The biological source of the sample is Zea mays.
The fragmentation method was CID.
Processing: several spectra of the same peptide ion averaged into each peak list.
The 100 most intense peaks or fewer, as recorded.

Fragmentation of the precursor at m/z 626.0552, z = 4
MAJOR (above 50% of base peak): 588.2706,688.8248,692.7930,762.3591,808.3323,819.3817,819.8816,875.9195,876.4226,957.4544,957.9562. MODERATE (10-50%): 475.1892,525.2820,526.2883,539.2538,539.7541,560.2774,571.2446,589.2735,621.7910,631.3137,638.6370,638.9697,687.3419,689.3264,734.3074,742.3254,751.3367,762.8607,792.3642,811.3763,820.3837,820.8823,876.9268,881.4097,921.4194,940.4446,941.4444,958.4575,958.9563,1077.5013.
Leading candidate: M[Oxidation]VNNIYLNFDALHGDKDHGGVR (prob. 90%)
Modified residues: oxidation on M1 | Molecular formula: C108H165N33O34S | Calculated mass: 2500.1917 Da | Intensity explained: 80%
Ions assigned:
y5	525.2820
y9	940.4446
y10	1077.5013
y10^2	539.2538
y12^2	631.3137
y13^2	688.8248
y14^2	762.3591
y15^2	819.3817
y16^2	875.9195
y17^2	957.4544
y17^3	638.6370
b4	475.1892
b5	588.2706
b6	751.3367
b5-NH3	571.2446
b6-CH4SO	687.3419
b6-NH3	734.3074
a5	560.2774
parent-NH3^4	621.7910
y10^2 isotope	539.7541
b5 isotope	589.2735
y17^3 isotope	638.9697
y13^2 isotope	689.3264
y14^2 isotope	762.8607
y15^2 isotope	819.8816
y15^2 2nd isotope	820.3837
y15^2 3rd isotope	820.8823
y16^2 isotope	876.4226
y16^2 2nd isotope	876.9268
y9 isotope	941.4444
y17^2 isotope	957.9562
y17^2 2nd isotope	958.4575
y17^2 3rd isotope	958.9563